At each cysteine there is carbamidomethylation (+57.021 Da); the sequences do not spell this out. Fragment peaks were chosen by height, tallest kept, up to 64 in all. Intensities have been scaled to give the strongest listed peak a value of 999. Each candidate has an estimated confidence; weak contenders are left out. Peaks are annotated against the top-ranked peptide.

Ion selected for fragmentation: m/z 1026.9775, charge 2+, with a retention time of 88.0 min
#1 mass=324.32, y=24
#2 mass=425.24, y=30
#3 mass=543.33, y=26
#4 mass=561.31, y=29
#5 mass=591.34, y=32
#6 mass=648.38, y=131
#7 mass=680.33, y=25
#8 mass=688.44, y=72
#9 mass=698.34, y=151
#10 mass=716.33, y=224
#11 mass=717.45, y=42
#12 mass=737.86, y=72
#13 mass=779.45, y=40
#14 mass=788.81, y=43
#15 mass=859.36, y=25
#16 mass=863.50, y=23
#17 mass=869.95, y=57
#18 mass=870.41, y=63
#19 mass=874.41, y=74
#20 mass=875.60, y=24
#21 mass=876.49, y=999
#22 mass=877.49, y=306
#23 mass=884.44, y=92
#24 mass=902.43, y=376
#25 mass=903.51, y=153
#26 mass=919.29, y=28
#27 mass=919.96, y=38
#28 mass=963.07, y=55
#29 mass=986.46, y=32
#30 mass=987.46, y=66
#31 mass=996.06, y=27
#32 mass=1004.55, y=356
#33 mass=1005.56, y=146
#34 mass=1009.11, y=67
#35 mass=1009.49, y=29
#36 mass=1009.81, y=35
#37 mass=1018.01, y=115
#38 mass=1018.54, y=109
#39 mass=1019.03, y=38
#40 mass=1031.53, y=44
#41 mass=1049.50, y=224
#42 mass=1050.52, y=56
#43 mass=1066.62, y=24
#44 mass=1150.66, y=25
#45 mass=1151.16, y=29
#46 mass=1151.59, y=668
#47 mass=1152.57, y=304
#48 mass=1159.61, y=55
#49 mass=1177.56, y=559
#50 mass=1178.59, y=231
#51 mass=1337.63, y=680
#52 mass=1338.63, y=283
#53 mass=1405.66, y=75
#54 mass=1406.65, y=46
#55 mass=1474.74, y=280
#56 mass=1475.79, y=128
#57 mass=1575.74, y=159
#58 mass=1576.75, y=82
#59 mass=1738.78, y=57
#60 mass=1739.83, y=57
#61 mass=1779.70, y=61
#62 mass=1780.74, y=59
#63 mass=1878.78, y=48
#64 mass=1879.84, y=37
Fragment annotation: 561.31 b6-H2O | 591.34 y5 | 648.38 y6 | 688.44 a7 | 698.34 b7-H2O | 716.33 b7 | 717.45 b7 13C | 737.86 y12 2+ | 779.45 y7 | 859.36 y8-NH3 | 869.95 y14 2+ | 874.41 a8 | 876.49 y8 | 877.49 y8 13C | 884.44 b8-H2O | 902.43 b8 | 903.51 b8 13C | 963.07 y16 2+ | 986.46 y9-H2O | 987.46 y9-NH3 | 1004.55 y9 | 1005.56 y9 13C | 1018.01 p-H2O 2+ | 1031.53 b9-H2O | 1049.50 b9 | 1050.52 b9 13C | 1151.59 y10 | 1152.57 y10 13C | 1159.61 b10-H2O | 1177.56 b10 | 1178.59 b10 13C | 1337.63 y11 | 1338.63 y11 13C | 1405.66 b12 | 1406.65 b12 13C | 1474.74 y12 | 1475.79 y12 13C | 1575.74 y13 | 1576.75 y13 13C | 1738.78 y14 | 1739.83 y14 13C | 1779.70 b16 | 1780.74 b16 13C | 1878.78 b17 | 1879.84 b17 13C
Leading candidate: GASVYTHWFQPMGSTEVR (0.99)
Molecular formula: C92H133N25O27S | Calculated mass: 2051.9523 Da | Share of listed intensity explained: 92% | Cleavages seen: 13 of 17 | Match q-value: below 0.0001 | Precursor neutral mass: 2051.940 Da | Order taken from the database: G1-A2, S3-V4, S14-E16

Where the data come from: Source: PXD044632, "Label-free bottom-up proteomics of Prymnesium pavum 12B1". The sample comes from Prymnesium parvum. Recorded for this sample: strain: 12B1; material: lyophilized cell pellet; extract: tryptic peptides (urea/SDS lysate). Proteins were proteolysed with trypsin. Spectra were acquired by CID fragmentation; the instrument was Orbitrap Fusion. Low-resolution MS/MS; allow 0.5 m/z on fragment masses.